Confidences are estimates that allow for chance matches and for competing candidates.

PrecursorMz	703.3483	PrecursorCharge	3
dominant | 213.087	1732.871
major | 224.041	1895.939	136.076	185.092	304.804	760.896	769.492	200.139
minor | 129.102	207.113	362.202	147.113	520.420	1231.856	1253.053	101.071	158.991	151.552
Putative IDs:
- PDYPDQRIEYILQDSGAK 90%
Theoretical neutral mass: 2107.0222 Da; Share of listed intensity explained: 68%; Order not fixed by the main ion series: P1-D2, P4-D5, Q6-D14, S15-A17
Peaks accounted for: 147.113 y1, 362.202 y4, 760.896 y13²⁺, 1732.871 y15, 1895.939 y16, 213.087 b2, 129.102 y1-H2O, 200.139 y2-H2O, 185.092 a2, 101.071 Imm-Q, 136.076 Imm-Y

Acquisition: The biological material was derived from Bacillus subtilis subsp. subtilis str. 168. Conditions of this sample: strain: 168. The digest was prepared with trypsin. For these measurements the instrument was Q Exactive.